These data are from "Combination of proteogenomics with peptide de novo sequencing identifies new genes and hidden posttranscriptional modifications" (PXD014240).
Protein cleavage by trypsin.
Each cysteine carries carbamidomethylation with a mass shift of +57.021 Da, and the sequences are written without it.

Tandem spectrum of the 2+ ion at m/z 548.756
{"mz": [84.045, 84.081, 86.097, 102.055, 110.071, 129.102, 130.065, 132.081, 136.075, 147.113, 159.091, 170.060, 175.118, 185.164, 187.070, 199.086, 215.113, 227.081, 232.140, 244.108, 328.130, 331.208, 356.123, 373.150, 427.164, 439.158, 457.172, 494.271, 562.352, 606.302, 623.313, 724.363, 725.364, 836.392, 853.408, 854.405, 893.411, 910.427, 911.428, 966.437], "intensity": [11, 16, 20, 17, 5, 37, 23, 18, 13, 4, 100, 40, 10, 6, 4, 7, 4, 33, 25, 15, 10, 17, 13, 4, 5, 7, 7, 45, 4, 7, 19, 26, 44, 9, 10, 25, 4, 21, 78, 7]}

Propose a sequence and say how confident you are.
1. WGETEYVGR | 0.99

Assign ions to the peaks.
84.045 imm. E-H2O; 102.055 imm. E; 136.075 imm. Y; 159.091 imm. W; 175.118 y1; 187.070 internal GE; 215.113 y2-NH3; 232.140 y2; 244.108 b2; 331.208 y3; 373.150 b3; 494.271 y4; 623.313 y5; 724.363 y6; 853.408 y7; 910.427 y8